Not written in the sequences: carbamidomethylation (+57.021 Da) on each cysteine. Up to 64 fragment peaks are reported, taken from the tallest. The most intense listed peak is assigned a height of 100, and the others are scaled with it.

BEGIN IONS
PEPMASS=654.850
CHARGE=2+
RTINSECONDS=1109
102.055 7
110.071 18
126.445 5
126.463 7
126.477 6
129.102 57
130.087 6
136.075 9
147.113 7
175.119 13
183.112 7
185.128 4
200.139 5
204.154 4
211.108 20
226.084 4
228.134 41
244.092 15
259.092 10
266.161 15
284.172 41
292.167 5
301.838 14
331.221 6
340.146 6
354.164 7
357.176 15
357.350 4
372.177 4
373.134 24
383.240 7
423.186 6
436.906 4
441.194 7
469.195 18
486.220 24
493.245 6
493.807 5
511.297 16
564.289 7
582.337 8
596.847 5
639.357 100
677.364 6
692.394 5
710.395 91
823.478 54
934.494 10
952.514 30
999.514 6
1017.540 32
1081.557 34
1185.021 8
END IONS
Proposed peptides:
1) LNEELAGAGAVHK [very high, 99%]
Modified residues: none | Theoretical neutral mass: 1307.6834 Da | Protein match: Cell division control protein 73 C-terminal domain-containing protein (SMACR_00900, A0A8S8ZNL9) | Measured neutral mass: 1307.685 Da | Order not fixed by the main ion series: L1-N2, G9-A10
Identified fragments:
imm E: 102.055
imm H: 110.071
y1-H2O+: 129.102
y1-NH3+: 130.087
y1+: 147.113
int LA: 185.128
a2+: 200.139
b2-NH3+: 211.108
int NE-H2O: 226.084
b2+: 228.134
int NE: 244.092
int EE: 259.092
y2-H2O+: 266.161
y2+: 284.172
b3-NH3+: 340.146
int EEL-H2O: 354.164
b3+: 357.176
int EEL: 372.177
int NEE: 373.134
y3+: 383.240
b4-NH3+: 469.195
b4+: 486.220
y5+: 511.297
y6+: 582.337
y7+: 639.357
y8+: 710.395
y9+: 823.478
y10+: 952.514
y11+: 1081.557

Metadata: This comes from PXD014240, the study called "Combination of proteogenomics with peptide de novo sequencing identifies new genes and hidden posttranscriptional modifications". In terms of species, the sample is from Sordaria macrospora. Cleavage enzyme: trypsin.